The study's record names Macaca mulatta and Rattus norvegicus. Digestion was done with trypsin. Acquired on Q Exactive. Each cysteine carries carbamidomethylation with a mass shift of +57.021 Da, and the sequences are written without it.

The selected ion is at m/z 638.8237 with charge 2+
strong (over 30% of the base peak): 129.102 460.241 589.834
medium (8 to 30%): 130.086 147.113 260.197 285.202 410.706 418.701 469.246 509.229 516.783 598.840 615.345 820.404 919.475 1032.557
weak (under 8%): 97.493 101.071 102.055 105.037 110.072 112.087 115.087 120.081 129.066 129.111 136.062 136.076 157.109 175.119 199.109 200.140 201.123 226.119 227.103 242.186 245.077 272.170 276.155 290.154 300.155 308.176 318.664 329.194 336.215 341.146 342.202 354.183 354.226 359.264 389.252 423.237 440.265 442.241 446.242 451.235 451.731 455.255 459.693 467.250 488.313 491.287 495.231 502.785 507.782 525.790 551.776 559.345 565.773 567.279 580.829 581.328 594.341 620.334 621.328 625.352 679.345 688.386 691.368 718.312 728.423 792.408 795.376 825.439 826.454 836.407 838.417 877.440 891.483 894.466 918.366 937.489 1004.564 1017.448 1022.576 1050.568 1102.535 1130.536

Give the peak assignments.
y1 +K = 147.113; y2 +L = 260.197; y3 +V = 359.264; y4 +E = 488.313; y5 +A = 559.345; y6 +E = 688.386; y7 +H = 825.439; b2 +RK = 285.202; b7++ = 459.693; b8 +V = 1017.448; b8++ = 509.229; b9 +L = 1130.536; b9++ = 565.773; y1-H2O = 129.102; y1-NH3 = 130.086; y2-H2O = 242.186; y8-H3PO4 = 894.466; y9-H2O = 1102.535; b3-H3PO4 = 354.226; b4-H3PO4 = 491.287; b6-H3PO4 = 691.368; b7-H3PO4 = 820.404; b7-H3PO4++ = 410.706; b8-H3PO4 = 919.475; b8-H3PO4++ = 460.241; b9-H3PO4 = 1032.557; b9-H3PO4++ = 516.783; a1 = 129.111; precursor-H3PO4++ = 589.834; internal AEV = 300.155; internal EVL = 342.202; immonium E = 102.055; immonium H = 110.072; immonium R-NH3 = 112.087

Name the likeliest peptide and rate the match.
  RKS(ph)HEAEVLK, probability 0.99

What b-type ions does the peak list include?
b2, b7, b8 and b9.

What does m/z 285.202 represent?
The peak at m/z 285.202 is assigned to b2, which represents the first 2 residues (RK), charge 1+.